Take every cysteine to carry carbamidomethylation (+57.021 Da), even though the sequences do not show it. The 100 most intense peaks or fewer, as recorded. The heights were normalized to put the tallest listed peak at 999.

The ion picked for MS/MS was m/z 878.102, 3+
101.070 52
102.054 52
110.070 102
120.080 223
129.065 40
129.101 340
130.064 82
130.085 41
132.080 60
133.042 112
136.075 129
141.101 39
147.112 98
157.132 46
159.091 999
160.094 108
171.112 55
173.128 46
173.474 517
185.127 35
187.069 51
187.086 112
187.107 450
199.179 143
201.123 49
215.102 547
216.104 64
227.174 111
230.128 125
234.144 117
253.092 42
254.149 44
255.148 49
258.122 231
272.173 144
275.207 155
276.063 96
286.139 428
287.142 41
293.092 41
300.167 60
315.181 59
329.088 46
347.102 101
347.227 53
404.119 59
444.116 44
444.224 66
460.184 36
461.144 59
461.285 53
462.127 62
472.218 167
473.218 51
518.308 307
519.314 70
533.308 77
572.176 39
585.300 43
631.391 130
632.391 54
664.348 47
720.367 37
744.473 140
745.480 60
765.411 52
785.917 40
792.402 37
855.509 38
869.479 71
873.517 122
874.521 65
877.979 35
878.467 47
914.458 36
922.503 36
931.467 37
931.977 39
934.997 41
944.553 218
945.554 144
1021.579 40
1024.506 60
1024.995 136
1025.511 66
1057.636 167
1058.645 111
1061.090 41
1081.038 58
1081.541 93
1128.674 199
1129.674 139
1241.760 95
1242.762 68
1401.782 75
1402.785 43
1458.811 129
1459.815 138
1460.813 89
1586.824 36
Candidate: DVAWLGECDQGCLALAELLGWKK [0.99]
Mods: only the fixed ones | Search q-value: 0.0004 | Measured neutral mass: 2631.284 Da
Peak identities:
immonium W	159.091
b2	215.102
a2	187.107
b3	286.139
y1-18	129.101
y4	518.308
AW internal	258.122
y8	944.553
y10	1128.674
b4	472.218
y9	1057.636
y2	275.207
y8 M+1	945.554
y6	744.473
y10 M+1	1129.674
y13 M+1	1459.815
y5	631.391
y13	1458.811
AW-28 internal	230.128
y7	873.517
immonium C(cam)	133.042
y9 M+1	1058.645
immonium W M+1	160.094
GEC internal	347.102
y1	147.112
CD internal	276.063
y11	1241.760
y19^2 M+1	1081.541
y13 M+2	1460.813
y12	1401.782
y4 M+1	519.314
y11 M+1	1242.762
a4	444.224
y7 M+1	874.521
b2 M+1	216.104
GECD internal	462.127
y18^2	1024.506
y6 M+1	745.480
CDQG internal	461.144
WK internal	315.181
CDQ internal	404.119
y19^2	1081.038
VA internal	171.112
y5 M+1	632.391
y3	461.285
immonium Q	101.070
immonium E	102.054
b4 M+1	473.218
GE internal	187.069
LA-28 internal	157.132
GEC-18 internal	329.088
y12 M+1	1402.785
b5	585.300
y1-17	130.085
b3 M+1	287.142
y7-18	855.509
y16^2	931.467
LGEC internal	460.184
LA internal	185.127
Probably mixed in: IIAPPERKYSVWIGGSILASLSTFQQMWISK (4+, m/z 877.48): b2 227.174, y2 234.144, y3 347.227, y4 533.308, y5 664.348, y6 792.402

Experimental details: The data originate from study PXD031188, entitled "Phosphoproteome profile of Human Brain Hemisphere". Sampled organism(s): Homo sapiens. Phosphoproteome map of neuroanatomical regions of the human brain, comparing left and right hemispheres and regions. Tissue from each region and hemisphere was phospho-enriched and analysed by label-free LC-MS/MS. Tissue lysis with protease/phosphatase inhibitors, DTT/iodoacetamide, trypsin digestion, desalting, TiO2 phosphopeptide enrichment; label-free LC-MS/MS on Orbitrap Fusion, MaxQuant analysis. The sample: material: brain, cerebellar vermis; hemisphere: left; extract: TiO2 phosphopeptide enrichment. The peptides result from digestion with trypsin. The measurements used Orbitrap Fusion as the mass spectrometer and HCD for fragmentation.